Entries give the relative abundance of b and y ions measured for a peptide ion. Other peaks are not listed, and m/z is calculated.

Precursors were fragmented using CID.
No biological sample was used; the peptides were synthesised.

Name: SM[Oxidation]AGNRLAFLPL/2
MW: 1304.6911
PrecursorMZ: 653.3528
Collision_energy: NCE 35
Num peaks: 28
229.155 54 y2
235.075 1 b2
306.112 1 b3
342.239 14 y3
363.133 1 b4
373.684 1 b7++
409.203 1 b8++
415.268 1 y7++
472.290 1 y8++
477.176 1 b5
482.737 4 b9++
489.307 2 y4
536.319 1 y10++
539.279 18 b10++
560.344 1 y5
587.805 14 b11++
609.837 1 y11++
633.277 2 b6
673.428 1 y6
746.361 3 b7
817.398 9 b8
829.529 1 y7
943.572 1 y8
964.467 23 b9
1000.594 1 y9
1071.631 2 y10
1077.551 100 b10
1174.604 1 b11

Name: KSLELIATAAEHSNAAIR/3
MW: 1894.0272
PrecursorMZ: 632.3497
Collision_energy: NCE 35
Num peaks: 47
175.119 1 y1
180.124 1 y3++
216.134 2 b2
286.176 1 b5++
288.203 6 y2
316.180 2 y6++
329.218 3 b3
359.240 6 y3
378.237 2 b7++
384.709 13 y7++
430.277 6 y4
449.230 3 y8++
458.261 5 b4
464.279 2 b9++
484.749 6 y9++
499.798 4 b10++
520.268 10 y10++
544.320 13 y5
564.319 5 b11++
570.791 12 y11++
571.345 16 b5
606.310 26 y12++
631.352 1 y6
662.852 16 y13++
676.364 18 b13++
684.429 11 b6
719.394 23 y14++
733.386 5 b14++
755.466 8 b7
768.411 30 y7
783.915 26 y15++
804.423 12 b16++
840.457 35 y16++
856.514 7 b8
860.965 10 b17++
883.973 100 y17++
897.454 11 y8
927.551 4 b9
968.491 8 y9
998.588 4 b10
1039.528 5 y10
1127.631 7 b11
1140.576 3 y11
1211.613 4 y12
1264.690 1 b12
1324.697 1 y13
1351.722 1 b13

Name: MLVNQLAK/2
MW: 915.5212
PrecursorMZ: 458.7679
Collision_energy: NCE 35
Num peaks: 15
147.113 3 y1
218.150 8 y2
230.150 1 y4++
245.132 33 b2
287.171 1 y5++
331.234 2 y3
336.706 3 y6++
344.200 9 b3
393.248 5 y7++
573.336 27 y5
586.302 3 b5
672.404 100 y6
699.386 7 b6
770.423 4 b7
785.488 14 y7

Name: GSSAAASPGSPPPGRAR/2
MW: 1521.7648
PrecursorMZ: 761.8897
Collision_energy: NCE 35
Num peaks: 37
232.093 1 b3
246.156 7 y2
303.130 2 b4
374.167 6 b5
402.257 2 y3
419.238 3 y8++
445.204 5 b6
447.749 3 y9++
459.279 3 y4
496.275 80 y10++
532.236 14 b7
539.791 29 y11++
556.331 9 y5
575.310 11 y12++
610.828 24 y13++
629.289 3 b8
639.315 5 b15++
646.347 16 y14++
653.384 15 y6
674.834 2 b16++
686.310 3 b9
733.379 100 y16++
750.437 75 y7
773.342 5 b10
837.469 8 y8
870.395 2 b11
894.490 8 y9
967.448 2 b12
991.543 47 y10
1064.501 1 b13
1078.575 12 y11
1121.522 1 b14
1149.612 6 y12
1220.649 2 y13
1277.623 9 b15
1291.687 1 y14
1348.660 22 b16

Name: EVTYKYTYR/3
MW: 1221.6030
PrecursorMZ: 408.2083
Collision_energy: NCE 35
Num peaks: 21
169.595 1 y2++
175.119 6 y1
220.119 5 y3++
229.118 4 b2
301.650 7 y4++
311.166 1 b5++
330.166 1 b3
338.182 49 y2
365.698 46 y5++
392.697 5 b6++
439.230 100 y3
443.221 1 b7++
447.229 57 y6++
493.229 1 b4
497.753 59 y7++
524.753 1 b8++
547.287 3 y8++
602.293 13 y4
621.324 1 b5
730.388 1 y5
784.388 1 b6

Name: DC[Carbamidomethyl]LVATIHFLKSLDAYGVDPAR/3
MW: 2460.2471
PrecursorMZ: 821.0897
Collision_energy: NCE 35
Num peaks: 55
246.156 1 y2
276.065 10 b2
279.156 1 y5++
343.209 47 y3
389.149 23 b3
389.198 23 y7++
424.717 1 y8++
458.236 9 y4
482.230 1 y9++
488.217 11 b4
529.260 1 b9++
557.304 10 y5
559.254 7 b5
582.288 1 y11++
614.326 54 y6
646.336 9 y12++
649.850 2 b11++
660.302 4 b6
693.366 15 b12++
702.878 4 y13++
749.908 7 b13++
773.386 5 b7
776.412 13 y14++
777.389 44 y7
807.421 40 b14++
842.940 11 b15++
844.941 30 y15++
848.426 33 y8
901.483 14 y16++
910.445 15 b8
924.472 28 b16++
952.007 34 y17++
952.982 14 b17++
963.453 42 y9
987.526 100 y18++
1002.517 14 b18++
1037.060 62 y19++
1057.514 6 b9
1060.030 78 b19++
1076.537 8 y10
1093.602 40 y20++
1108.556 2 b20++
1144.075 2 b21++
1163.569 18 y11
1170.598 34 b10
1173.617 1 y21++
1291.664 3 y12
1298.693 5 b11
1385.725 1 b12
1404.748 1 y13
1498.809 1 b13
1551.817 1 y14
1613.836 1 b14
1684.873 1 b15
1688.875 1 y15

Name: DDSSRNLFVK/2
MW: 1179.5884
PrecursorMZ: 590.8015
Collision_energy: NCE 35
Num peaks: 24
231.061 3 b2
246.181 15 y2
281.117 1 b5++
318.093 2 b3
338.138 1 b6++
393.250 11 y3
394.680 7 b7++
405.125 3 b4
432.259 4 y7++
468.215 15 b8++
475.775 100 y8++
506.334 9 y4
517.749 9 b9++
533.288 69 y9++
561.226 15 b5
620.377 6 y5
675.269 10 b6
776.478 6 y6
788.353 25 b7
863.510 3 y7
935.422 58 b8
950.542 2 y8
1034.490 55 b9
1065.569 1 y9

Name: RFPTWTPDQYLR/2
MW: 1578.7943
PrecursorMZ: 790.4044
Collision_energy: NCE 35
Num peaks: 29
288.203 1 y2
304.177 3 b2
395.206 1 b6++
396.206 1 y6++
401.230 1 b3
446.730 1 y7++
451.266 2 y3
501.246 2 b8++
502.277 2 b4
565.275 1 b9++
579.325 100 y4
590.293 1 y9++
638.820 1 y10++
646.807 2 b10++
688.357 5 b5
694.352 2 y5
703.349 2 b11++
712.354 3 y11++
791.405 1 y6
886.457 1 b7
892.452 4 y7
1001.484 100 b8
1078.532 5 y8
1129.542 6 b9
1179.579 2 y9
1276.632 21 y10
1292.606 5 b10
1405.690 10 b11
1423.700 10 y11

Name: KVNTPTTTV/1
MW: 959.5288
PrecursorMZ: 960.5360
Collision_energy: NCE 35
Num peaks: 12
320.182 2 y3
342.214 3 b3
421.229 1 y4
443.261 37 b4
518.282 93 y5
540.314 4 b5
619.330 35 y6
641.362 23 b6
733.373 10 y7
742.409 59 b7
832.441 9 y8
843.457 100 b8

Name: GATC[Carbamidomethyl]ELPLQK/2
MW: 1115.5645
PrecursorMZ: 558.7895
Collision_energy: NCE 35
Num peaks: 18
230.114 2 b3
275.171 2 y2
364.221 1 y6++
388.255 2 y3
390.144 2 b4
444.236 9 y7++
485.308 100 y4
494.760 42 y8++
519.187 7 b5
530.279 2 y9++
598.392 17 y5
632.271 47 b6
727.435 11 y6
729.324 1 b7
842.408 3 b8
887.466 6 y7
970.466 13 b9
988.513 1 y8

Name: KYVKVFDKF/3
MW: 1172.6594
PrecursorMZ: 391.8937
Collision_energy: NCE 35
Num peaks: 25
147.594 1 y2++
166.086 7 y1
196.121 1 b3++
205.108 1 y3++
260.168 1 b4++
278.642 4 y4++
292.166 10 b2
294.181 5 y2
309.702 5 b5++
328.176 22 y5++
383.237 2 b6++
391.234 1 b3
392.224 1 y6++
409.208 7 y3
440.750 4 b7++
441.758 16 y7++
519.329 10 b4
523.289 100 y8++
556.277 20 y4
618.397 2 b5
655.345 4 y5
765.466 1 b6
783.440 3 y6
880.493 2 b7
882.508 1 y7

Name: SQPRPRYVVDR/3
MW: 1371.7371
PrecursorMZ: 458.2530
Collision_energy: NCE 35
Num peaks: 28
175.119 18 y1
195.111 1 y3++
216.098 7 b2
235.130 1 b4++
290.146 1 y2
313.151 1 b3
326.177 1 y5++
361.706 11 b6++
389.214 2 y3
404.227 1 y6++
443.238 5 b7++
452.754 12 y7++
469.252 2 b4
488.283 2 y4
492.772 6 b8++
530.804 1 y8++
542.307 6 b9++
566.305 1 b5
579.331 4 y9++
599.820 100 b10++
643.360 1 y10++
651.346 7 y5
722.406 1 b6
807.447 1 y6
885.469 1 b7
904.500 1 y7
984.537 1 b8
1157.654 1 y9